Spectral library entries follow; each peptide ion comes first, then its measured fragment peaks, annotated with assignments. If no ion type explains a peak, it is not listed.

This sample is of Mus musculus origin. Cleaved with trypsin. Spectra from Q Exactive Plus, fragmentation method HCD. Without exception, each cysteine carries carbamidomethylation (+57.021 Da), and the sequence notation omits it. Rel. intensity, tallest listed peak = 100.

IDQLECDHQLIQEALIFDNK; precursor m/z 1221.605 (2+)
#1 242.149[7] QL internal
#2 244.092[17] DQ internal
#3 244.129[20] y2-NH3
#4 261.155[97] y2
#5 329.145[9] QEA internal
#6 357.176[42] b3
#7 358.173[7] y3-H2O
#8 376.182[41] y3
#9 523.250[100] y4
#10 636.335[43] y5
#11 749.418[25] y6
#12 811.876[32] b13²⁺
#13 820.455[30] y7
#14 847.389[29] b14²⁺
#15 949.498[14] y8
#16 1011.420[29] b8
#17 1060.534[8] y9-NH3
#18 1077.557[25] y9
#19 1098.531[7] y18-H2O²⁺
#20 1107.543[8] y18²⁺
#21 1139.473[44] b9
#22 1213.100[15] precursor-NH3²⁺
#23 1224.563[8] a10
#24 1234.546[15] b10-H2O
#25 1252.554[63] b10
#26 1303.726[22] y11
#27 1365.640[79] b11
#28 1431.764[8] y12
#29 1493.696[24] b12
#30 1622.741[35] b13
#31 1693.786[41] b14
#32 1789.860[8] b15-NH3
#33 1806.865[57] b15
#34 1919.969[39] b16
#35 2067.001[14] b17
Chance of being right: 99%

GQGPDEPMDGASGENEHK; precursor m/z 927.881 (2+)
#1 129.102[7] y1-H2O
#2 147.112[7] y1
#3 169.061[5] b2-NH3
#4 186.087[9] b2
#5 266.161[7] y2-H2O
#6 270.108[20] GPD internal
#7 284.171[13] y2
#8 342.128[11] PDE internal
#9 399.151[14] GPDE internal
#10 437.177[11] b5-H2O
#11 455.190[7] b5
#12 527.260[8] y4
#13 566.221[9] b6-H2O
#14 567.213[6] b6-NH3
#15 584.234[5] b6
#16 636.268[15] y12²⁺
#17 691.790[7] y13-H2O²⁺
#18 713.325[9] y6
#19 800.346[20] y7
#20 806.838[8] y15²⁺
#21 835.338[12] y16²⁺
#22 871.397[5] y8
#23 910.406[12] y9-H2O
#24 1043.439[17] y10
#25 1125.419[11] b12-NH3
#26 1174.484[8] y11
#27 1253.526[14] y12-H2O
#28 1271.531[100] y12
#29 1382.569[6] y13-H2O
#30 1400.575[9] y13
Chance of being right: 99%

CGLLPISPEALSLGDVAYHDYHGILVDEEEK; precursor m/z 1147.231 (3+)
#1 276.155[2] y2
#2 298.139[4] PEA internal
#3 298.175[6] PIS internal
#4 303.148[13] a3
#5 331.143[100] b3
#6 385.170[3] SPEA internal
#7 416.232[7] a4
#8 444.227[7] b4
#9 498.257[4] PEALS internal
#10 516.226[2] y4-H2O
#11 524.269[2] PISPE internal
#12 534.240[8] y4
#13 541.284[3] b5
#14 595.307[3] PISPEA internal
#15 649.265[9] y5
#16 748.333[4] y6
#17 861.419[8] y7
#18 1031.526[9] y9
#19 1044.983[2] y18²⁺
#20 1101.525[2] y19²⁺
#21 1145.036[4] y20²⁺
#22 1168.583[5] y10
#23 1201.579[2] y21²⁺
#24 1237.104[3] y22²⁺
#25 1331.646[9] y11
#26 1341.138[2] y24-H2O²⁺
#27 1350.150[12] y24²⁺
#28 1393.661[10] y25²⁺
#29 1446.675[5] y12
#30 1489.730[3] y27-H2O²⁺
#31 1498.725[24] y27²⁺
#32 1583.730[6] y13
#33 1746.799[5] y14
#34 1817.830[6] y15
#35 1916.904[5] y16
#36 2088.959[6] y18
#37 2202.033[2] y19
#38 2289.068[5] y20
Chance of being right: 99%

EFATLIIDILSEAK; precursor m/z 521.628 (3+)
#1 120.080[59] immonium F
#2 129.102[44] y1-H2O
#3 130.086[20] y1-NH3
#4 145.096[8] AT-CO internal
#5 147.112[39] y1
#6 155.081[16] AT-H2O internal
#7 173.091[13] AT internal
#8 187.143[14] TL-CO internal
#9 197.127[8] TL-H2O internal
#10 199.179[35] LI-CO internal
#11 200.138[13] y2-H2O
#12 201.086[8] EA internal
#13 201.122[61] y2-NH3
#14 215.138[18] TL internal
#15 217.081[18] SE internal
#16 218.149[73] y2
#17 227.174[20] LI internal
#18 229.117[49] ID internal
#19 249.122[20] a2
#20 259.107[8] b2-H2O
#21 268.164[18] ATL-H2O internal
#22 277.117[10] b2
#23 286.174[9] ATL internal
#24 288.117[10] SEA internal
#25 329.181[24] y3-H2O
#26 330.143[12] b3-H2O
#27 342.200[28] IID internal
#28 347.191[12] y3
#29 348.154[10] b3
#30 401.201[8] LSEA internal
#31 416.216[12] y4-H2O
#32 431.190[55] b4-H2O
#33 434.222[100] y4
#34 449.199[13] b4
#35 529.298[9] y5-H2O
#36 534.288[10] a5
#37 544.274[64] b5-H2O
#38 547.306[100] y5
#39 562.282[28] b5
#40 657.357[24] b6-H2O
#41 660.389[47] y6
#42 675.373[13] b6
#43 775.414[88] y7
#44 888.499[36] y8
Chance of being right: 99%